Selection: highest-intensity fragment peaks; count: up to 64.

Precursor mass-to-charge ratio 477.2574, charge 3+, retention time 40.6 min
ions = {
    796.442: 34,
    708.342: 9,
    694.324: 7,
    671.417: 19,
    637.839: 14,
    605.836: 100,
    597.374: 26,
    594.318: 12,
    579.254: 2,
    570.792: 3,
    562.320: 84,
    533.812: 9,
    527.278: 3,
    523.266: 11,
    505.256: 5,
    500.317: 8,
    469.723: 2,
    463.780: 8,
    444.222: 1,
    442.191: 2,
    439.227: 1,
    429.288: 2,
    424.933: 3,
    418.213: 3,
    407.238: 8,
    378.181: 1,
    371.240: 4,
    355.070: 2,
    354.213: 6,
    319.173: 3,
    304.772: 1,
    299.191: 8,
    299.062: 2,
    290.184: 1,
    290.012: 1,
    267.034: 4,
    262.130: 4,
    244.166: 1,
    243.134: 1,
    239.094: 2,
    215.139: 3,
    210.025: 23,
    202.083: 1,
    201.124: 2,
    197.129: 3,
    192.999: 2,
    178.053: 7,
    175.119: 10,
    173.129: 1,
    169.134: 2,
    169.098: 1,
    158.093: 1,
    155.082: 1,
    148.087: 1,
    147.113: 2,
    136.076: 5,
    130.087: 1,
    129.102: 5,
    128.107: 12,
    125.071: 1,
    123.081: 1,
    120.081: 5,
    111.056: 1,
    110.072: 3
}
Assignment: [Acetyl]-LSC[Carbamidomethyl]SALSRAGLPR
P(correct): 0.90
Modifications: acetylation on the N-terminus and carbamidomethylation on C3
Calculated monoisotopic mass: 1428.7507 Da
Mass error: -0.3 ppm
Explained intensity: 13%
Neutral mass: 1428.750 Da
Residues the ladder does not order: C3-G10, L11-P12
Peak assignments: 175.12 (y1); 594.32 (y11^2); 637.84 (y12^2); 243.13 (b2); 523.27 (b10^2); 158.09 (y1-NH3); 570.79 (b11-H2O^2); 128.11 (a1); 215.14 (a2)

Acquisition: Origin (species): Chlamydomonas reinhardtii. Lipid droplets were isolated from nitrogen-starved Chlamydomonas reinhardtii wild type and two abhd1 insertional knockout mutants. Label-free proteomics compares the LD protein composition between the mutants and wild type, with three replicates each. Sample conditions: material: isolated lipid droplets; treatment: nitrogen starvation; genotype: abhd1-2 knockout. The sample was digested using trypsin. The instrument was Q Exactive HF.